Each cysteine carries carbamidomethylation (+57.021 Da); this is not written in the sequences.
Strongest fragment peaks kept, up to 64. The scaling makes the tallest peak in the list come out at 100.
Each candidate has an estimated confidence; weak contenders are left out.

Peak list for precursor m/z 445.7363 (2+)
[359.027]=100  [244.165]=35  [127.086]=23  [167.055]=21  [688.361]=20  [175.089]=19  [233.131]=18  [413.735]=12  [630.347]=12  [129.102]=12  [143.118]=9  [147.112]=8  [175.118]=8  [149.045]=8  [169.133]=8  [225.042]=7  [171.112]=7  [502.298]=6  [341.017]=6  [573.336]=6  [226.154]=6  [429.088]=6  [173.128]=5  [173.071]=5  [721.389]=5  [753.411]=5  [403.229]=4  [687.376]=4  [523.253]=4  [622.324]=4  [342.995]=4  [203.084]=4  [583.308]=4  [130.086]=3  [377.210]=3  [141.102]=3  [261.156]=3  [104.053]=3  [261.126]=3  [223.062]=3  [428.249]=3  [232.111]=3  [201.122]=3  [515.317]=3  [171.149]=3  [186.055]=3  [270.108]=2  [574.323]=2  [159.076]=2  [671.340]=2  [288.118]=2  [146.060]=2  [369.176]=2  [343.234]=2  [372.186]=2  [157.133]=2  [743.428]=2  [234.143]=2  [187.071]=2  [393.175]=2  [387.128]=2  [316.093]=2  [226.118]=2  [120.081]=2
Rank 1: M[Oxidation]IDATVPK
Reliability: 99%
Alternatives: none
Chemical formula: C38H67N9O13S; Monoisotopic mass: 889.4579 Da; Cleavages seen: 6 of 7; Species: Marchantia polymorpha; Residues whose order the peaks leave open: A4-T5
Peak labels: y1 = 147.112, y2 = 244.165, y3 = 343.234, y5 = 515.317, y6 = 630.347, y7 = 743.428, b2 = 261.126, y1-18 = 129.102, y1-17 = 130.086, y2-18 = 226.154, b6-64 = 583.308, a2 = 233.131, p-64^2+ = 413.735, M immonium = 104.053

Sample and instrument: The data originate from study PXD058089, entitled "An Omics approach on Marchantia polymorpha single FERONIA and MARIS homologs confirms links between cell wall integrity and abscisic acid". The material is from Marchantia polymorpha. Conditions of this sample: run type: fraction series; material: thallus with rhizoids; pooled conditions: Tak-1, Tak-2, Mpfer-1, Mpmri-1; extract: strong cation exchange fractionation; fraction: SCX fraction 5. The proteins were cleaved with trypsin. The fragmentation method was HCD, and the measurements were made on Q Exactive Plus.